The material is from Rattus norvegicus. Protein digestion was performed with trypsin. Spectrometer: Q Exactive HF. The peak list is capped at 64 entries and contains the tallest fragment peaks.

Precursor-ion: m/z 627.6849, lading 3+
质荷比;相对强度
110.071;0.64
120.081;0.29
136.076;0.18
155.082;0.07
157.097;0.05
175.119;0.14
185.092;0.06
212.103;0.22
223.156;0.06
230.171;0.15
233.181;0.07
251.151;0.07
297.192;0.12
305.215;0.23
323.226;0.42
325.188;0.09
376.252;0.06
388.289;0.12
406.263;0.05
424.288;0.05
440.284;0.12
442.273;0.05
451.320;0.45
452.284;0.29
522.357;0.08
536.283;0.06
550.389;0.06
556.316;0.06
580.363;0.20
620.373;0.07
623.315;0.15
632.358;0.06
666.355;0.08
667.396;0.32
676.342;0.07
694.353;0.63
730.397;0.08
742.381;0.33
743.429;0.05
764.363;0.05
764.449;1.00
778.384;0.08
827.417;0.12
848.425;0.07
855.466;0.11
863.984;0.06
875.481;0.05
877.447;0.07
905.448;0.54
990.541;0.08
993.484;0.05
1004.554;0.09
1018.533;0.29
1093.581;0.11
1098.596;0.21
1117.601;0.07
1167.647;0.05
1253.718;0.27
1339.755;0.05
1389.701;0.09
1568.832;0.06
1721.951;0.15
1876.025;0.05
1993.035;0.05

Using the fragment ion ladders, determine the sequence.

Precursor record: m/z 627.6849 | charge 3+ | neutral mass 1880.033 Da.

y series, read from the C-terminus, beginning at water plus a proton (19.018):
y1 451.320: +432.302 = K(+304.21)
y2 580.363: +129.043 = E
y3 667.396: +87.033 = S
y4 764.449: +97.053 = P
From: last y ion; to: whole peptide (MH+); difference: 1116.59 = a stretch of undetermined residues

The b ladder begins at 1.007 (a proton) and is read from the N-terminus:
b1 376.252: +375.245 = A with the terminal +304.21
b2 536.283: +160.031 = C(+57.02)
b3 623.315: +87.032 = S
b4 694.353: +71.038 = A
b6 848.425: +154.072 = possibly G + P
b7 905.448: +57.023 = G
b8 1018.533: +113.085 = L/I
b9 1117.601: +99.068 = V

Reading, N- to C-terminus: [TMTpro]-AC[Carbamidomethyl]SA<154.072>GLVPSEK[TMTpro] (unresolved stretches are given as masses). L = Leu or Ile.

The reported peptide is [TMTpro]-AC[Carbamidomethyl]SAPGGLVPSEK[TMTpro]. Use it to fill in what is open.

Gap 154.072 -> PG (154.074)
The whole peptide comes to 1880.032 Da, against 1880.033 measured.

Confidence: high
Labelled peaks:
internal PGG: 212.103
tag ion: 305.215
internal PGGL: 325.188
b1: 376.252
y1: 451.320
b2: 536.283
y2: 580.363
b3: 623.315
a4: 666.355
y3: 667.396
b4-H2O: 676.342
b4: 694.353
y4: 764.449
b6: 848.425
b7: 905.448
a8: 990.541
b8: 1018.533
b9: 1117.601